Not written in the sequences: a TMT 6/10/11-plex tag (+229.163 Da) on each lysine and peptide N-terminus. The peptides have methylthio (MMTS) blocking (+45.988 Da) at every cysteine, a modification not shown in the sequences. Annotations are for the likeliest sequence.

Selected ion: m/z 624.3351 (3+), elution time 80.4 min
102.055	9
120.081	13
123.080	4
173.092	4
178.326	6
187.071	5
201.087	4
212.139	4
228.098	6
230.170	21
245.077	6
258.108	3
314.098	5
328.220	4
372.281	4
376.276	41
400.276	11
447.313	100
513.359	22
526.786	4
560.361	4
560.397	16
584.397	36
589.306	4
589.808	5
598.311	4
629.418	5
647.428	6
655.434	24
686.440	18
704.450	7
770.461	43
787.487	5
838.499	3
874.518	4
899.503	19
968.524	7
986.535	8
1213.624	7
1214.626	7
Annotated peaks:
ion	m/z
y2	447.313
b6	770.461
y1	376.276
b4	584.397
b5	655.434
b3	513.359
tag ion	230.170
b7	899.503
y5-H2O	686.440
y3	560.397
b2	400.276
Imm-E	102.055
b8	986.535
b11-H3PO4 iso1	1214.626
b8-H2O	968.524
y5	704.450
b11-H3PO4	1213.624
int DE	245.077
y4	647.428
y4-H2O	629.418
y6-H3PO4	787.487
int AD	187.071
y7-H3PO4	874.518
a2	372.281
int AAD	258.108
Suggested sequence: GILAADEST[+79.9663]GSIAK - likely; alternatively GILAADESTGS[+79.9663]IAK - unlikely; alternatively GILAADES[+79.9663]TGSIAK - unlikely
Localization is not certain.

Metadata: Species: Mus musculus. Conditions of this sample: strain: C57BL/6J; material: quadriceps muscle; extract: TiO2 phosphopeptide enrichment (acetyl-lysine flow-through); sex: male; mixed groups: young, aged, aged + Corylin, pooled reference. The proteins had been digested by trypsin. Mass spectrometer: Orbitrap Fusion Lumos.